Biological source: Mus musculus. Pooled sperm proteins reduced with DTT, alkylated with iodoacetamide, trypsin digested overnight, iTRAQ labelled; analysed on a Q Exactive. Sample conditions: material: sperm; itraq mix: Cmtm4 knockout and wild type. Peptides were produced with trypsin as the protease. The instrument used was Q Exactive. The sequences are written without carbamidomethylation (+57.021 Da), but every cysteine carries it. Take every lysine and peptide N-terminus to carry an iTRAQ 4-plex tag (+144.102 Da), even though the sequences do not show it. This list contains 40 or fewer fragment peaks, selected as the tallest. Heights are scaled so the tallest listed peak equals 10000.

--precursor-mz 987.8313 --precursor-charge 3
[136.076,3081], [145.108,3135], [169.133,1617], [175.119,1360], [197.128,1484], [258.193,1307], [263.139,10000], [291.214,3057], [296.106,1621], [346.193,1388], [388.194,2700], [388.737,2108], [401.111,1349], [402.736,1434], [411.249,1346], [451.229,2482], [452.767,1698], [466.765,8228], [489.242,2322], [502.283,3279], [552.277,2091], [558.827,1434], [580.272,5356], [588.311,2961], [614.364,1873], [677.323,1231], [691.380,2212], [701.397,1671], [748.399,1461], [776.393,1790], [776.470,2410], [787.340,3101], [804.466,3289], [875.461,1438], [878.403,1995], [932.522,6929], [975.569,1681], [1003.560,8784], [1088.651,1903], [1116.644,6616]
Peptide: KGCGLQALPPAGQEPVVQECYQPF (highly likely)
Mods: only the fixed ones
Elemental formula: C126[13C]6H205N33[15N]2O38S2
Error: -1.6 ppm
Intensity explained: 67%
Bond coverage: 6 of 23
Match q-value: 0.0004
Source protein: Tektin-5 (Tekt5, G5E8A8)
Location: 17-40
Precursor neutral mass: 2960.472 Da
Termini: one end was not made by the enzyme
Residues whose order the peaks leave open: K1-G4, P9-Q22, P23-F24
Explained peaks:
y2+	263.139
b7+	1003.560
b6++	466.765
b6+	932.522
b8+	1116.644
internal-PPAGQE	580.272
b5+	804.466
b7++	502.283
tag ion	145.108
imm(Y)	136.076
internal-PPAGQ	451.229
a5+	776.470
b4+	691.380
a8+	1088.651
a7+	975.569
internal-PV-CO	169.133
internal-PV	197.128
b5++	402.736
b8++	558.827
b4++	346.193